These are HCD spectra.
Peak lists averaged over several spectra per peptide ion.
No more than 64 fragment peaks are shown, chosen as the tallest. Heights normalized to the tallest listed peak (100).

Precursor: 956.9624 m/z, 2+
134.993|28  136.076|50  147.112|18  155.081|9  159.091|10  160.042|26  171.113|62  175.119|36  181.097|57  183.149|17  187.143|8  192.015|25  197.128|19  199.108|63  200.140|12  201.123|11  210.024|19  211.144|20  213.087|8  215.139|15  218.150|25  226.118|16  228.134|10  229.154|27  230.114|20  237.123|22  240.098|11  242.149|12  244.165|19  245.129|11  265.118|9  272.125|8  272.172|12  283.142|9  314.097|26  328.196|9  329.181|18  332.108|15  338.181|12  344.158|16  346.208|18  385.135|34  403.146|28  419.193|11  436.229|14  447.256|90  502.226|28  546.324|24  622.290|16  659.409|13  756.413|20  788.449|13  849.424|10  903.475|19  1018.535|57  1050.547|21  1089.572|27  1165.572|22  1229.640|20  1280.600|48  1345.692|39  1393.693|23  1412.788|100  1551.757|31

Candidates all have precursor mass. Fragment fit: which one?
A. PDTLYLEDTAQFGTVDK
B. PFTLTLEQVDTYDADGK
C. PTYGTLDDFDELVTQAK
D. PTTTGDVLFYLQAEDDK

C, peptide PTYGTLDDFDELVTQAK. Matches (b and y ions) = 2 for A, 2 for B, 15 for C and 2 for D.

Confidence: confident, 99%
Peak annotations: immonium Y (136.076) | y1 (147.112) | a2 (171.113) | b2-H2O (181.097) | TL-CO internal (187.143) | TL-H2O internal (197.128) | b2 (199.108) | y2-H2O (200.140) | y2-NH3 (201.123) | TL internal (215.139) | y2 (218.150) | TQ internal (230.114) | TY-CO internal (237.123) | TY internal (265.118) | y3-H2O (328.196) | y3-NH3 (329.181) | b3-H2O (344.158) | y3 (346.208) | b4 (419.193) | y4 (447.256) | b5-H2O (502.226) | y5 (546.324) | y6 (659.409) | y7 (788.449) | y8 (903.475) | y9 (1050.547) | y10 (1165.572) | y11 (1280.600) | y12 (1393.693) | y14 (1551.757)